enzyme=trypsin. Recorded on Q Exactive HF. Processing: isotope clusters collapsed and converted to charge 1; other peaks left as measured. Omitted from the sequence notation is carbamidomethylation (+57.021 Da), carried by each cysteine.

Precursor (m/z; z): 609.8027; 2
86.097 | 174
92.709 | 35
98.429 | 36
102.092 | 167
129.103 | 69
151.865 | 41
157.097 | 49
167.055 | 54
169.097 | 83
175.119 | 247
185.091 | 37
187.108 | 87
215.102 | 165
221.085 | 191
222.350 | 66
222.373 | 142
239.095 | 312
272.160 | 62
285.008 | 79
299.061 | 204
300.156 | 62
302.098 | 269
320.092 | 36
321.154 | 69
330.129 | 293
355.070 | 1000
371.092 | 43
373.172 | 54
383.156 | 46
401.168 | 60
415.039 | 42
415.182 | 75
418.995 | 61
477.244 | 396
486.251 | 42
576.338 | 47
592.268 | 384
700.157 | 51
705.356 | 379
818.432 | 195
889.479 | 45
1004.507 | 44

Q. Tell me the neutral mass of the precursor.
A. It comes to 1217.591 Da, via (m/z − 1.00728) × 2.

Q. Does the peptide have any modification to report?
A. No.

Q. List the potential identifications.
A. VDDALLDSSQR (0.99)

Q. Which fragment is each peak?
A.
ion	m/z
immonium L/I	86.097
y1	175.119
a2	187.108
b2	215.102
int. DAL	300.156
int. DDA	302.098
b3	330.129
a4	373.172
b4-H2O	383.156
b4	401.168
int. DDAL	415.182
y4	477.244
y5	592.268
y6	705.356
y7	818.432
y8	889.479
y9	1004.507

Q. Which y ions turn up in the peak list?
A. y1, y4, y5, y6, y7, y8 and y9.